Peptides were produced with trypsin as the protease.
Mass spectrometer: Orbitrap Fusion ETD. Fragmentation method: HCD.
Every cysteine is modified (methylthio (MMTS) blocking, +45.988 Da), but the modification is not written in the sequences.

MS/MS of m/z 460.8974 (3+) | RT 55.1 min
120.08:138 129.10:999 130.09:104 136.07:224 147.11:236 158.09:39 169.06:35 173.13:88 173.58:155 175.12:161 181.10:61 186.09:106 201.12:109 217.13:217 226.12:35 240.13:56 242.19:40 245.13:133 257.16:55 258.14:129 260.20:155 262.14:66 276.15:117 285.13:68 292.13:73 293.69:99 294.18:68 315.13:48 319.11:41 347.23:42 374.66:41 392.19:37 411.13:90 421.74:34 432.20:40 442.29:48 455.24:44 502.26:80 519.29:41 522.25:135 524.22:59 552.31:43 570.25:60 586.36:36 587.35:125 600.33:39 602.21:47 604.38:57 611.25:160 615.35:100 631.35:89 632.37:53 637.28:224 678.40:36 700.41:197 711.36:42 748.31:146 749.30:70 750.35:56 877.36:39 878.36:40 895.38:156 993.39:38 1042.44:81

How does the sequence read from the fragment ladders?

The precursor at m/z 460.8974, charge 3+, has a neutral mass of 1379.670 Da.

Stepping through the y ions from the C-terminus, beginning from water plus a proton (19.018):
y1 147.11: +128.09 = K
y2 262.14: +115.03 = D
y3 411.13: +148.99 = C(+45.99)
y4 524.22: +113.09 = L/I
y5 611.25: +87.03 = S
y6 748.31: +137.06 = H
y7 895.38: +147.07 = F
y8 1042.44: +147.06 = F
The last y ion falls 338.24 short of MH+, which corresponds to a gap that this step does not resolve

So far the sequence reads [338.24]FFHSLCDK, with masses in place of the unread parts. Each L may be isoleucine.

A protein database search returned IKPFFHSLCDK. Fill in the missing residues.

The gap of 338.24 is IKP, calculated 338.232.
Its calculated mass is 1379.673 Da, and the precursor gives 1379.670.

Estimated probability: 0.99
What each peak is:
mz,ion
129.10,y1-H2O
147.11,y1
611.25,y5
895.38,y7
748.31,y6
120.08,imm F
130.09,y1-NH3
411.13,y3
1042.44,y8
262.14,y2
570.25,y9++
524.22,y4
374.66,y6++
432.20,int(FFH)
242.19,b2
878.36,y7-H2O iso1
877.36,y7-H2O
392.19,int(PFF)